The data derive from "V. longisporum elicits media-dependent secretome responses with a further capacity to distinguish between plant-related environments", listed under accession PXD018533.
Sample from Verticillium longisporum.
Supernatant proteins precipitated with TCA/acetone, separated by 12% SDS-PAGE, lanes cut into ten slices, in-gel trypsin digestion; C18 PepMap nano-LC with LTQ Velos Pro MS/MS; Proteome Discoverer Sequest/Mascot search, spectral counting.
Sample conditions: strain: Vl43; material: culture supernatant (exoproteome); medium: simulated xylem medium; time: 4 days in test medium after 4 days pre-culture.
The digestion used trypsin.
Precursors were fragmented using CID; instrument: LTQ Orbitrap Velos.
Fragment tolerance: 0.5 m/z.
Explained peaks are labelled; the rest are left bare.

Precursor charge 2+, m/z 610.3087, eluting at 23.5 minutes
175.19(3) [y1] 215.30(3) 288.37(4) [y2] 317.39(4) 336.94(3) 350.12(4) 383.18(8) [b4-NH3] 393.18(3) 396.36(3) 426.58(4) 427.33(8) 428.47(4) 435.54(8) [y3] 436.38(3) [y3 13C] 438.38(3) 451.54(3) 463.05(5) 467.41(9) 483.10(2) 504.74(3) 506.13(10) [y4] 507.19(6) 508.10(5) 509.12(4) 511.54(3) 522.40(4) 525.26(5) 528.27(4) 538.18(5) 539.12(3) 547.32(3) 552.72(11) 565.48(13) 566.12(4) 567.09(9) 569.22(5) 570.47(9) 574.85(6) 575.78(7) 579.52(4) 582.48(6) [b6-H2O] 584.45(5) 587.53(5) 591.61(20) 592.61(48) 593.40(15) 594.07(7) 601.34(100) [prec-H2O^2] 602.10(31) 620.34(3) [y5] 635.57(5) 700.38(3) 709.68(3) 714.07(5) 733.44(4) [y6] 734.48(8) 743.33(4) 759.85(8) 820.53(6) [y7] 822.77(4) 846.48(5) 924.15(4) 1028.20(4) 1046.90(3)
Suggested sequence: QAAESLNAM[+15.9949]IR (high)
Calculated mass: 1218.6027 Da; Intensity explained: 31%; Bond coverage: 7 of 10; Precursor neutral mass: 1218.603 Da; Residues whose order the peaks leave open: Q1-E4